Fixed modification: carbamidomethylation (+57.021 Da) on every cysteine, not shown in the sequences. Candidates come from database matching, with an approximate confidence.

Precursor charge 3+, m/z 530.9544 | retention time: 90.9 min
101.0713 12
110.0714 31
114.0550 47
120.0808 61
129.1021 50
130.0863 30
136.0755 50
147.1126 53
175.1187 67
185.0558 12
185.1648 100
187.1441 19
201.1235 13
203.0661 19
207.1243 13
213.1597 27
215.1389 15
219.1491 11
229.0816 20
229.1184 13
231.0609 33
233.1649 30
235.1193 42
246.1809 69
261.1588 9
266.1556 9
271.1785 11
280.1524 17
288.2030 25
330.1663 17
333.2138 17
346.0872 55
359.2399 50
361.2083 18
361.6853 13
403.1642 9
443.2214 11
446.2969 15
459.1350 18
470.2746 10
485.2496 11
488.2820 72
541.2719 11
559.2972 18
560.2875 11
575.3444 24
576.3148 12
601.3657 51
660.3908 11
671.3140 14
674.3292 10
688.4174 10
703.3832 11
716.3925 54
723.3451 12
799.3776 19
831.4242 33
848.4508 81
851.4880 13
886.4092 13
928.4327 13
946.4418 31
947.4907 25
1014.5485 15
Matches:
* QTIPHYYLTIDVK (prob. 99%)
Molecular formula: C75H115N17O21
Error: -2.5 ppm
Share of listed intensity explained: 30%
Cleavages seen: 9 of 12
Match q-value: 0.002
Order not fixed by the main ion series: Q1-P4
What each peak is: {"a1": 101.0713, "H immonium": 110.0714, "y1-H2O": 129.1021, "y1-NH3": 130.0863, "Y immonium": 136.0755, "y1": 147.1126, "y2": 246.1809, "b5-H2O 2+": 280.1524, "int(TID)": 330.1663, "y3": 361.2083, "b6-H2O 2+": 361.6853, "b7-H2O 2+": 443.2214, "b9 2+": 559.2972, "b5-NH3": 560.2875, "y5": 575.3444, "y9 2+": 576.3148, "int(PHYYL)": 674.3292, "y6": 688.4174, "b6-NH3": 723.3451, "y7": 851.4880, "b7-NH3": 886.4092, "y8": 1014.5485}

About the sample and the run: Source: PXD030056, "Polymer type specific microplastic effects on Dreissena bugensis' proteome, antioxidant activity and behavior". The sample analysed here came from Dreissena rostriformis bugensis. Protease used: trypsin. These spectra were measured on Q Exactive HF-X.